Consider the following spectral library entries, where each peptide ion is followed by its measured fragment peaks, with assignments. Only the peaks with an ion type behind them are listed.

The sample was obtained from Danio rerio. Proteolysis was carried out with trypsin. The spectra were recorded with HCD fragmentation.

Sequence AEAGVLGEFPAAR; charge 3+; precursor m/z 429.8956
158.093 = 9 [y1-NH3]
173.093 = 19 [a2]
175.119 = 56 [y1]
201.088 = 17 [b2]
207.627 = 45 [y4 2+]
228.135 = 9 [int AGV]
246.157 = 6 [y2]
317.194 = 23 [y3]
329.146 = 11 [b4]
397.219 = 11 [y4-NH3]
400.220 = 9 [a5]
414.247 = 100 [y4]
428.215 = 10 [b5]
561.316 = 23 [y5]
747.380 = 24 [y7]
860.464 = 6 [y8]
ID confidence: 0.99

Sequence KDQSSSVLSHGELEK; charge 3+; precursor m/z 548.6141
215.140 = 16 [int EL-CO]
225.099 = 17 [int SH]
226.119 = 18 [b2-H2O]
243.134 = 13 [int EL]
244.094 = 34 [int DQ]
244.129 = 20 [b2]
258.145 = 20 [y2-H2O]
276.156 = 20 [y2]
324.132 = 10 [int HGE]
356.686 = 43 [y6 2+]
389.241 = 16 [y3]
400.203 = 30 [y7 2+]
456.744 = 13 [y8 2+]
542.942 = 27 [prec-NH3 3+]
563.780 = 13 [b11 2+]
575.305 = 70 [y5]
615.273 = 18 [b6-H2O]
619.789 = 14 [b12-NH3 2+]
628.300 = 52 [b12 2+]
633.286 = 45 [b6]
684.844 = 13 [b13 2+]
692.345 = 13 [y13-NH3 2+]
712.365 = 57 [y6]
714.344 = 17 [b7-H2O]
732.355 = 56 [b7]
749.369 = 13 [b14 2+]
758.373 = 13 [y14 2+]
758.874 = 15 [y14 2+ isotope]
799.397 = 100 [y7]
845.438 = 12 [b8]
912.481 = 56 [y8]
914.465 = 10 [b9-H2O]
932.475 = 16 [b9]
1098.583 = 11 [y10]
1185.611 = 15 [y11]
1272.645 = 16 [y12]
ID confidence: 0.99

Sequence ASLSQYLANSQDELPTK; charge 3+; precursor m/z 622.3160
159.077 = 13 [b2]
248.161 = 10 [y2]
254.149 = 14 [b3-H2O]
273.120 = 6 [int ANS]
327.204 = 7 [y3-H2O]
345.214 = 80 [y3]
359.193 = 6 [b4]
379.162 = 14 [int SQY]
458.298 = 16 [y4]
459.258 = 100 [a5]
469.241 = 5 [b5-H2O]
487.253 = 5 [b5]
492.247 = 6 [int LSQY]
587.342 = 15 [y5]
632.305 = 8 [b6-H2O]
650.316 = 11 [b6]
702.368 = 35 [y6]
745.388 = 6 [b7-H2O]
813.401 = 12 [y7-NH3]
830.429 = 12 [y7]
917.459 = 16 [y8]
1031.503 = 14 [y9]
1085.517 = 14 [y10-NH3]
1102.540 = 14 [y10]
ID confidence: 0.99

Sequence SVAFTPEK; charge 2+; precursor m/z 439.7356
102.055 = 6 [imm(E)]
120.081 = 6 [imm(F)]
129.103 = 29 [y1-H2O]
130.087 = 9 [y1-NH3]
147.113 = 22 [y1]
159.113 = 100 [a2]
187.108 = 24 [b2]
191.118 = 4 [int AF-CO]
199.108 = 4 [int TP]
219.113 = 4 [int AF]
227.103 = 9 [int PE]
240.135 = 3 [b3-H2O]
258.146 = 8 [b3]
276.156 = 6 [y2]
355.198 = 3 [y3-H2O]
373.209 = 44 [y3]
456.248 = 3 [y4-H2O]
474.257 = 13 [y4]
603.309 = 2 [b6]
621.326 = 6 [y5]
674.353 = 4 [y6-H2O]
692.363 = 39 [y6]
ID confidence: 0.99

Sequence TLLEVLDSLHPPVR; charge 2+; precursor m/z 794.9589
175.120 = 10 [y1]
187.145 = 54 [a2]
197.129 = 3 [b2-H2O]
199.182 = 4 [int LL-CO]
201.124 = 5 [int SL]
215.140 = 57 [b2]
227.176 = 4 [int LL]
229.119 = 6 [int EV]
243.135 = 18 [int LE]
310.214 = 3 [b3-H2O]
316.152 = 3 [int LDS]
328.224 = 20 [b3]
342.204 = 9 [int LEV]
356.219 = 4 [int LLE]
371.242 = 8 [y3]
429.272 = 5 [a4]
439.257 = 5 [b4-H2O]
450.284 = 2 [y4-H2O]
451.267 = 9 [y4-NH3]
457.267 = 24 [b4]
468.294 = 100 [y4]
517.295 = 4 [y9 2+]
528.341 = 5 [a5]
538.326 = 4 [b5-H2O]
556.334 = 8 [b5]
566.828 = 6 [y10 2+]
605.353 = 22 [y5]
631.351 = 4 [y11 2+]
687.895 = 11 [y12 2+]
718.438 = 8 [y6]
784.448 = 3 [b7]
805.470 = 37 [y7]
853.471 = 4 [b8-H2O]
871.479 = 4 [b8]
903.471 = 3 [y8-NH3]
920.497 = 50 [y8]
966.560 = 3 [b9-H2O]
1033.582 = 72 [y9]
1093.629 = 4 [a10]
1121.620 = 9 [b10]
1132.652 = 40 [y10]
1243.684 = 4 [y11-H2O]
1261.695 = 36 [y11]
1374.778 = 27 [y12]
ID confidence: 0.99